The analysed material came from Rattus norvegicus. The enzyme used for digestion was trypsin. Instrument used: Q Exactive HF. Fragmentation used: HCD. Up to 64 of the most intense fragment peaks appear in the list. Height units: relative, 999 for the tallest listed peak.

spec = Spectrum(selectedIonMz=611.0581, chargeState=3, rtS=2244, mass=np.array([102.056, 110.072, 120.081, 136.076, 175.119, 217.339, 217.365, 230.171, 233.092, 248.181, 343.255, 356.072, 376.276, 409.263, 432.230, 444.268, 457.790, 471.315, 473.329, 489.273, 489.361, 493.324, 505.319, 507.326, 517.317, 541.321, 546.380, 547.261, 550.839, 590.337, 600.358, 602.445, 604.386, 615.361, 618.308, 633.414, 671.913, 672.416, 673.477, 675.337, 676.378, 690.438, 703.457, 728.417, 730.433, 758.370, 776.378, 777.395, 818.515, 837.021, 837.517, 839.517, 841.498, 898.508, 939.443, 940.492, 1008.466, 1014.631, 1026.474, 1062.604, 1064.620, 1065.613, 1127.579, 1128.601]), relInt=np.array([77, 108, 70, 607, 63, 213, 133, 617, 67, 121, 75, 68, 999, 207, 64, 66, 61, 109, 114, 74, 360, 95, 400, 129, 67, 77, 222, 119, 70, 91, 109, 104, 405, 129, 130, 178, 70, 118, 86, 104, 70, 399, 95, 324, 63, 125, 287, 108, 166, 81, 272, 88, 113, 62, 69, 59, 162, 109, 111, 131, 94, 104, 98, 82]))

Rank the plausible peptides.
(tmt)-TK(tmt)EPVSELLK(tmt) 99%

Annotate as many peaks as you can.
376.276 [y1] | 489.361 [y2] | 602.445 [y3] | 818.515 [y5] | 409.263 [b3++] | 457.790 [b4++] | 507.326 [b5++] | 550.839 [b6++] | 615.361 [b7++] | 102.056 [imm(E)] | 230.171 [whole tag]

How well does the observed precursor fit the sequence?
The theoretical value, m/z 611.0551, yields a relative error of +4.9 ppm.

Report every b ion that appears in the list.
b3, b4, b5, b6 and b7.